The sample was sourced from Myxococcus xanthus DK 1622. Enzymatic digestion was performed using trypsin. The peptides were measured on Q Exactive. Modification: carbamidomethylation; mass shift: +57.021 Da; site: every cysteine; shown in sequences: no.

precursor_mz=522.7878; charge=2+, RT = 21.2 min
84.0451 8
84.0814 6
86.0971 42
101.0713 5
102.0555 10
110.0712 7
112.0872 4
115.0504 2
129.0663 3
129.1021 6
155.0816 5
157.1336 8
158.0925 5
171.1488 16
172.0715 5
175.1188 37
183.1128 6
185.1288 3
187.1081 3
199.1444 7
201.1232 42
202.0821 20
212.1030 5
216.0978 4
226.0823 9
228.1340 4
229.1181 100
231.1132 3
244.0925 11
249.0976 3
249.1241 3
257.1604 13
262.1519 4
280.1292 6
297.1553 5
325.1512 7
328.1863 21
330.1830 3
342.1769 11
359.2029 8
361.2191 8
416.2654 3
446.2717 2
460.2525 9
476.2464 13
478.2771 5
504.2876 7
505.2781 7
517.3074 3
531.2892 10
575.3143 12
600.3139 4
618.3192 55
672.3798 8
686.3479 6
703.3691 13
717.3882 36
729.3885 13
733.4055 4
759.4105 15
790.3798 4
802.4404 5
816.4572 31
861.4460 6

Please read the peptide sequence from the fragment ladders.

The precursor appears at m/z 522.7878 with charge 2+; its neutral mass is 1043.561 Da.

y fragments, read from the C-terminus, starting with one water and one proton (19.018):
y1 175.1188: +156.1010 = R
y2 262.1519: +87.0331 = S
y3 359.2029: +97.0510 = P
y4 460.2525: +101.0496 = T
y5 531.2892: +71.0367 = A
y6 618.3192: +87.0300 = S
y7 717.3882: +99.0690 = V
y8 816.4572: +99.0690 = V
Beyond the last y ion, up to the whole peptide (MH+): 228.11 = perhaps D + L/I, or E + V, or M + P (order unknown)

For the b series, read from the N-terminus and start from a proton (1.007):
b2 229.1181: +228.1108 = perhaps D + L/I, or E + V, or M + P (order unknown)
b3 328.1863: +99.0682 = V

Putting the steps together: (228.1108 Da)VVSATPSR. This is not a full sequence.

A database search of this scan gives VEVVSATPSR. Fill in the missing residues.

228.1108 Da is VE, whose residues add up to 228.111.
Peptide mass: 1043.561 Da (calculated).

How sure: almost certain
Peak annotations: 175.12 (y1) | 262.15 (y2) | 359.20 (y3) | 460.25 (y4) | 531.29 (y5) | 618.32 (y6) | 717.39 (y7) | 816.46 (y8) | 229.12 (b2) | 328.19 (b3) | 158.09 (y1-NH3) | 342.18 (y3-NH3) | 600.31 (y6-H2O) | 201.12 (a2) | 171.15 (internal VV-CO) | 187.11 (internal VS) | 199.14 (internal VV) | 84.05 (Imm-E-H2O) | 102.06 (Imm-E) | 112.09 (Imm-R-NH3)
Likely co-fragmented peptide: ENVQVDVSR/2 at m/z 523.27, with 244.09 (b2) | 361.22 (y3) | 476.25 (y4) | 575.31 (y5) | 703.37 (y6) | 802.44 (y7)